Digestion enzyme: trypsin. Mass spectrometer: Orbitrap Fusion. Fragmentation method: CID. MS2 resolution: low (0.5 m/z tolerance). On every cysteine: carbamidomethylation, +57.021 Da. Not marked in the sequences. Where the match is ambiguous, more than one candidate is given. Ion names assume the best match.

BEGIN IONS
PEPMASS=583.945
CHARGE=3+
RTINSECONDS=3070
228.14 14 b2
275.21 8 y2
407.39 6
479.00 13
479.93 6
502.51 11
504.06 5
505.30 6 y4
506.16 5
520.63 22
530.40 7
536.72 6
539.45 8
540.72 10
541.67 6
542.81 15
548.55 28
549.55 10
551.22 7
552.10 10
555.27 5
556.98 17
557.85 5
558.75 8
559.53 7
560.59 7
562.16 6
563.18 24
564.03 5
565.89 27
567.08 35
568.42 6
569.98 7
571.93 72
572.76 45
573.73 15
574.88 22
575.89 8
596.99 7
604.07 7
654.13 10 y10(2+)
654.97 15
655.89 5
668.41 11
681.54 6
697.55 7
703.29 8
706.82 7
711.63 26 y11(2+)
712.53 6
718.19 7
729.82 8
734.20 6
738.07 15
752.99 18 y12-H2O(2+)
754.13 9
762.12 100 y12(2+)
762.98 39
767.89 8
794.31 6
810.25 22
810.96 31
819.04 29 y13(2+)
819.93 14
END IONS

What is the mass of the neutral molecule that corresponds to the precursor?
A neutral mass of 1748.813 Da follows from (m/z − 1.00728) × 3.

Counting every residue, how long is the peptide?
It contains 14 residues.

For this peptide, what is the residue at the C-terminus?
K, that is, lysine.

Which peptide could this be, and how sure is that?
LNTDDYYNFVDDKK
P(correct): 99%

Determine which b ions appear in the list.
b2.

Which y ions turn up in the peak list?
y2, y4, y10, y11, y12 and y13.

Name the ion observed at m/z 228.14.
m/z 228.14 represents b2, namely the first 2 residues (LN), charge 1+.

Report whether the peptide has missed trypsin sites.
1, namely after K13.